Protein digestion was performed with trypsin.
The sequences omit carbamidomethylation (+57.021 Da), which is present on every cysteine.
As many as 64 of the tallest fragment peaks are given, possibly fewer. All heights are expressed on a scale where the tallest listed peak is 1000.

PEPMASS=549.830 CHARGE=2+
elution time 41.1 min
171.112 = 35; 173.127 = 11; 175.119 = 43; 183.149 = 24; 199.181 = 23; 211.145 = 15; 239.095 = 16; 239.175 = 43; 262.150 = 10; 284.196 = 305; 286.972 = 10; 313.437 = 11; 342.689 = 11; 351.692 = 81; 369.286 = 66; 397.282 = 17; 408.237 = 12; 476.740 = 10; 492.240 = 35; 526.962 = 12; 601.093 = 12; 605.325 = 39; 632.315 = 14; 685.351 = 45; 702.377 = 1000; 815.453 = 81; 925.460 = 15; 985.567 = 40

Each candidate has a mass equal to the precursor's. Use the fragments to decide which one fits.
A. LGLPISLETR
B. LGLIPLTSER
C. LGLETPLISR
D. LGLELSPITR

B
Count of matched b and y ions: 7 for A, 10 for B, 7 for C and 6 for D.

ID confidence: confident
Peak annotations: b2 (171.112); y1 (175.119); int. IP-CO (183.149); int. IP (211.145); b3 (284.196); y6-H2O++ (342.689); y6++ (351.692); a4 (369.286); b4 (397.282); y7++ (408.237); y4 (492.240); y5 (605.325); y6-NH3 (685.351); y6 (702.377); y9 (985.567)